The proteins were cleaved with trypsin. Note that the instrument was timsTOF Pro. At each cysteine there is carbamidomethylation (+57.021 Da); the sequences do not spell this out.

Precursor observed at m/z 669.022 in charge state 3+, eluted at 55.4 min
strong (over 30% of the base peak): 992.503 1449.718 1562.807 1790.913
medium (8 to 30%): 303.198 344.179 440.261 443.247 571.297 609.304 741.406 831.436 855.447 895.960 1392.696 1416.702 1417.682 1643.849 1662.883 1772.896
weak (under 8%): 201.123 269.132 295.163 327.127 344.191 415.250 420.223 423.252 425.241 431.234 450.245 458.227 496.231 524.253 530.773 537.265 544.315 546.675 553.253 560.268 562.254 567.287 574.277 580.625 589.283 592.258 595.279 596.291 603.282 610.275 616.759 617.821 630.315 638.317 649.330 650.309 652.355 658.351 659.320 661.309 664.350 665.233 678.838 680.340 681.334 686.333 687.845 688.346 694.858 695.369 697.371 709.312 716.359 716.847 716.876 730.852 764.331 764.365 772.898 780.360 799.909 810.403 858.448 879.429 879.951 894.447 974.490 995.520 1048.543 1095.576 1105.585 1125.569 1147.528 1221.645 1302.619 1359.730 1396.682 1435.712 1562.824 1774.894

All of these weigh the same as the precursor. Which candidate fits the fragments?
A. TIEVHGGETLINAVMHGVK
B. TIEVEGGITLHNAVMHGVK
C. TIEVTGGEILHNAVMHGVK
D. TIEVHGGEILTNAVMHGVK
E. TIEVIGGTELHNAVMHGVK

It is E, TIEVIGGTELHNAVMHGVK.

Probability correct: 0.99
Fragment matches:
ion	m/z
y14	1449.718
y15	1562.807
y9	992.503
y17	1790.913
y8	855.447
y17^2+	895.960
b3	344.179
y13	1392.696
y16-H2O	1643.849
y17-H2O	1772.896
y7	741.406
y16^2+	831.436
y5	571.297
y3	303.198
y11-NH3^2+	609.304
b4	443.247
y4	440.261
y10	1105.585
y11^2+	617.821
y13-NH3^2+	688.346
y15-H2O^2+	772.898
a4	415.250
y13-H2O^2+	687.845
b4-H2O	425.241
y14-NH3^2+	716.847
y14-H2O^2+	716.359